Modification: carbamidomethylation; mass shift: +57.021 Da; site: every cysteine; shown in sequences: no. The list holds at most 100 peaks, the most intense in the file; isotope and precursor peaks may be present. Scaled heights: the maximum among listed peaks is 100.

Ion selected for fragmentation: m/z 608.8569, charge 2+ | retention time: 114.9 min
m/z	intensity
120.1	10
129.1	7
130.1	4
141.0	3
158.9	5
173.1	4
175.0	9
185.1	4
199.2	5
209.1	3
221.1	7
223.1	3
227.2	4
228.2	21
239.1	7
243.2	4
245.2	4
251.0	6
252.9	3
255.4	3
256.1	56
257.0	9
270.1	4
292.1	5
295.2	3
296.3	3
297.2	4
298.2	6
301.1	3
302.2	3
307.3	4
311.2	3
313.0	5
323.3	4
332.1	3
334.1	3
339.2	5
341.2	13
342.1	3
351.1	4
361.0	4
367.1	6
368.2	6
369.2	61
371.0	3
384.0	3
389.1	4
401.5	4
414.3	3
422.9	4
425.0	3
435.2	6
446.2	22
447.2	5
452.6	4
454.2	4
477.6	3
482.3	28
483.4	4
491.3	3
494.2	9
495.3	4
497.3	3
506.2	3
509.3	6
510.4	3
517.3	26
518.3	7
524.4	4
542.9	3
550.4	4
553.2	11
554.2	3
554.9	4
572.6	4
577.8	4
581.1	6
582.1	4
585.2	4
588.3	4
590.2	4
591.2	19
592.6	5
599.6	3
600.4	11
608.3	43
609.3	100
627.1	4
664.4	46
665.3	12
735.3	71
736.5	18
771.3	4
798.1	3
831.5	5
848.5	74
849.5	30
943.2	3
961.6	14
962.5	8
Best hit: [+27.9949]-NIILAFAGTLR
Estimated confidence: 0.90
Mods: formylation on the N-terminus; Molecular formula: C56H93N15O15; Calculated monoisotopic mass: 1215.6976 Da; Protein match: Glycogen debranching enzyme (AGL, P35573); Species: Homo sapiens; Observed mass: 1215.699 Da; Order not fixed by the main ion series: N1-I2, G8-L10
Ion assignments: 120.1 is F immonium | 175.0 is y1 | 228.2 is a2 | 239.1 is b2-NH3 | 256.1 is b2 | 341.2 is a3 | 369.2 is b3 | 446.2 is y4 | 447.2 is y4 isotope | 482.3 is b4 | 483.4 is b4 isotope | 517.3 is y5 | 518.3 is y5 isotope | 553.2 is b5 | 554.2 is b5 isotope | 664.4 is y6 | 665.3 is y6 isotope | 735.3 is y7 | 736.5 is y7 isotope | 831.5 is y8-NH3 | 848.5 is y8 | 849.5 is y8 isotope | 961.6 is y9 | 962.5 is y9 isotope

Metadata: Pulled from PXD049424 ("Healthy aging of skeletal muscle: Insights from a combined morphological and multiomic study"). Taxon: Homo sapiens. The sample: material: skeletal muscle biopsy; clinical group: healthy (no neuromuscular disorder); extract: whole tissue protein lysate, tryptic digest. Protein cleavage by trypsin. Data were collected with HCD fragmentation on Orbitrap Fusion Lumos. The fragment scans are low resolution (about ±0.5 m/z).